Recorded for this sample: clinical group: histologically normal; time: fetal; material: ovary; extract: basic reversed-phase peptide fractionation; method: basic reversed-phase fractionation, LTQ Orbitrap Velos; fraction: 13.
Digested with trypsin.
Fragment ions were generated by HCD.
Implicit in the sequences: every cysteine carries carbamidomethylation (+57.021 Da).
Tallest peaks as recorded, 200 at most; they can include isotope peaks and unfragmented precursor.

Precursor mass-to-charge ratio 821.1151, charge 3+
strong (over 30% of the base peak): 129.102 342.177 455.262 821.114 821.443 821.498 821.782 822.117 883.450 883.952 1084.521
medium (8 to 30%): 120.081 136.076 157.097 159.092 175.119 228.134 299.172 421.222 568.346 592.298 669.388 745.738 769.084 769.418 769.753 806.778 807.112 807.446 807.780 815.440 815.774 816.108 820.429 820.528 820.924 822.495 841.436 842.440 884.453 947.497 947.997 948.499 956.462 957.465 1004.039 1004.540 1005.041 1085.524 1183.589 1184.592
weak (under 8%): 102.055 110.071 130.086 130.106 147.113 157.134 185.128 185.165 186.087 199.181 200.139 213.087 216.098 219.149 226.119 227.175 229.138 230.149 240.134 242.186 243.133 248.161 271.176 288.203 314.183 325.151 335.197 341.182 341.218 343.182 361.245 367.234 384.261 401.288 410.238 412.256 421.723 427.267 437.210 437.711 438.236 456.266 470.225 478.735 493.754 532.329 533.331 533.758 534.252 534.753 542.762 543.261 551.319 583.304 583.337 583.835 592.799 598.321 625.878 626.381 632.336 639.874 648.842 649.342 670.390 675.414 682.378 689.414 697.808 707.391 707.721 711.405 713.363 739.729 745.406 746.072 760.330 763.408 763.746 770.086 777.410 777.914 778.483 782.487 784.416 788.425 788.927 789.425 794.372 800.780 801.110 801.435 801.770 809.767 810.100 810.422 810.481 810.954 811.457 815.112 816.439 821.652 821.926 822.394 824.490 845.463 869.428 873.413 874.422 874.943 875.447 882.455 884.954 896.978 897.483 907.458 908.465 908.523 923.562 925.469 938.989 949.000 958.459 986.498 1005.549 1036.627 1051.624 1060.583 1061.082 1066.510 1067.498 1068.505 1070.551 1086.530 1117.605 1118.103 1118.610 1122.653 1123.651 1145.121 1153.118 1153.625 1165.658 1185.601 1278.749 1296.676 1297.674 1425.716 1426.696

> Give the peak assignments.
175.12: y1 +R
288.20: y2 +I
401.29: y3 +I
532.33: y4 +M
669.39: y5 +H
335.20: y5++
784.42: y6 +D
841.44: y7 +G
421.22: y7++
956.46: y8 +D
478.74: y8++
1084.52: y9 +Q
542.76: y9++
1183.59: y10 +V
592.30: y10++
1296.68: y11 +I
648.84: y11++
1425.72: y12 +E
713.36: y12++
777.41: y13++ +K
883.45: y15++ +PD
947.50: y16++ +K
1004.04: y17++ +L
1060.58: y18++ +L
707.39: y18+++
1117.61: y19++ +N
745.41: y19+++
1153.12: y20++ +A
769.08: y20+++
157.10: b1 +(+43.01)-I
228.13: b2 +A
342.18: b3 +N
455.26: b4 +L
568.35: b5 +L
908.52: b8 +KPD
1165.66: b10 +KE
583.34: b10++
1278.75: b11 +I
639.87: b11++
689.41: b12++ +V
810.95: b14++ +QD
896.98: b16++ +GD
271.18: y2-NH3
384.26: y3-NH3
470.23: y8-NH3++
1066.51: y9-H2O
1067.50: y9-NH3
533.76: y9-H2O++
534.25: y9-NH3++
874.94: y15-NH3++
938.99: y16-NH3++
325.15: b3-NH3
438.24: b4-NH3
551.32: b5-NH3
129.10: a1
200.14: a2
314.18: a3
427.27: a4
815.11: prec-H2O+++
815.44: prec-NH3+++
821.11: prec+++
186.09: AN internal
199.18: LL-CO internal
213.09: PD internal
227.18: LL internal
242.19: LK internal
243.13: EI internal
299.17: ANL internal
341.18: KPD internal
341.22: NLL internal
412.26: ANLL internal
682.38: PDKEIV internal
102.06: E immonium
110.07: H immonium
130.11: a1 isotope
229.14: b2 isotope
343.18: b3 isotope
421.72: y7++ isotope
456.27: b4 isotope
533.33: y4 isotope
534.75: y9-NH3++ isotope
543.26: y9++ isotope
583.84: b10++ isotope
592.80: y10++ isotope
649.34: y11++ isotope
670.39: y5 isotope
707.72: y18+++ isotope
745.74: y19+++ isotope
746.07: y19+++ 2nd isotope
769.42: y20+++ isotope
769.75: y20+++ 2nd isotope
770.09: y20+++ 3rd isotope
777.91: y13++ isotope
811.46: b14++ isotope
815.77: prec-NH3+++ isotope
816.11: prec-NH3+++ 2nd isotope
816.44: prec-NH3+++ 3rd isotope
821.44: prec+++ isotope
821.78: prec+++ 2nd isotope
822.12: prec+++ 3rd isotope
842.44: y7 isotope
875.45: y15-NH3++ isotope
883.95: y15++ isotope
884.45: y15++ 2nd isotope
884.95: y15++ 3rd isotope
897.48: b16++ isotope
948.00: y16++ isotope
948.50: y16++ 2nd isotope
949.00: y16++ 3rd isotope
957.47: y8 isotope
1004.54: y17++ isotope
1005.04: y17++ 2nd isotope
1005.55: y17++ 3rd isotope
1061.08: y18++ isotope
1068.51: y9-NH3 isotope
1085.52: y9 isotope
1086.53: y9 2nd isotope
1118.10: y19++ isotope
1118.61: y19++ 2nd isotope
1153.63: y20++ isotope
1184.59: y10 isotope
1185.60: y10 2nd isotope
1297.67: y11 isotope

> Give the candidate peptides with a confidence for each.
(+43.01)-IANLLKPDKEIVQDGDHMIIR
Reliability: very strong, 99%
Alternative assignments: n/a